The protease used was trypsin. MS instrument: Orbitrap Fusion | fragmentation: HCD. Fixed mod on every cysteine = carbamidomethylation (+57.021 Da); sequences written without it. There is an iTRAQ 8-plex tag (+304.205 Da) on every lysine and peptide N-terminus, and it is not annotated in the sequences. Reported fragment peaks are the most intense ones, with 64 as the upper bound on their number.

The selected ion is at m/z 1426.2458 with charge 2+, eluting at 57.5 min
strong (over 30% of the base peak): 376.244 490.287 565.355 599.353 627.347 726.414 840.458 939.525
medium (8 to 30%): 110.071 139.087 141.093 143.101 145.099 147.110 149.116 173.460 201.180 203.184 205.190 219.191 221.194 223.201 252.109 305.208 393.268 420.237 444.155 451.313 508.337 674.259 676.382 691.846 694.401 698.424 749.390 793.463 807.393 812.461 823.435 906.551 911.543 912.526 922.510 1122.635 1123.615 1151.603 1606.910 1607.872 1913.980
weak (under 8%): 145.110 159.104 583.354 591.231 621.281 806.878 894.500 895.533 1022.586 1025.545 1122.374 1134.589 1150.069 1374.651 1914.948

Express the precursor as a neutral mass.
Mass (neutral) 2850.477 Da, computed as (m/z − 1.00728) × 2.

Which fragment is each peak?
840.458	b5
627.347	b3
939.525	b6
376.244	b1
490.287	b2
599.353	a3
726.414	b4
565.355	y3
451.313	y1
694.401	y4
305.208	whole tag
698.424	a4
823.435	b5-NH3
906.551	y6
793.463	y5
508.337	y2
807.393	b12-NH3 2+
1151.603	b8
252.109	int(NH)
444.155	int(PDCA)
110.071	imm H
1123.615	a8
676.382	y4-H2O
812.461	a5
922.510	b6-NH3
1122.635	y8
691.846	b10 2+
806.878	b12-H2O 2+
1134.589	b8-NH3

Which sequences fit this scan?
ANHVNVPDCAFTVTDLVEGGK
Probability: 99%
Alternative assignments: none close